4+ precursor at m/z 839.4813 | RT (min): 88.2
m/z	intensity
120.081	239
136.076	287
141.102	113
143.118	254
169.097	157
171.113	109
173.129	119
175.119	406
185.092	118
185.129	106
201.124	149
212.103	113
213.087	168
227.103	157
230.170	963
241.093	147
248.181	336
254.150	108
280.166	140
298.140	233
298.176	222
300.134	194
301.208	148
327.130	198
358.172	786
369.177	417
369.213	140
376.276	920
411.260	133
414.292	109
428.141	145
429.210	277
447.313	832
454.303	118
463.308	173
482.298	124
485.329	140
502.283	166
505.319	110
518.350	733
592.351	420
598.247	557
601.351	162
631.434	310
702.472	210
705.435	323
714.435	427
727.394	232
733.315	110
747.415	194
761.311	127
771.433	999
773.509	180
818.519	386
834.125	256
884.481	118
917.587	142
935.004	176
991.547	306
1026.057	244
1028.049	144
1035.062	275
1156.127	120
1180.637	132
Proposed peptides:
  [TMT6plex]-VNASLPEDEK[TMT6plex]PETISLETAVAALAAK[TMT6plex] - 99%
Share of listed intensity explained: 44%; Cleavages seen: 14 of 25; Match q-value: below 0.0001; Species: Synechococcus elongatus
Annotated peaks:
230.170,whole tag
280.166,SLP-H2O internal
298.176,SLP internal
369.213,ASLP internal
376.276,y1
447.313,y2
518.350,y3
601.351,b4
631.434,y4
702.472,y5
714.435,b5
771.433,b10^2
773.509,y6
884.481,b12^2
935.004,b13^2
991.547,b14^2
1026.057,b15-H2O^2
1035.062,b15^2
1156.127,b17^2

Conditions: The origin of the sample is Synechococcus elongatus PCC 7942 = FACHB-805. The sample: strain: PCC 7942. Cleavage enzyme: trypsin. Mass spectrometer: Q Exactive HF.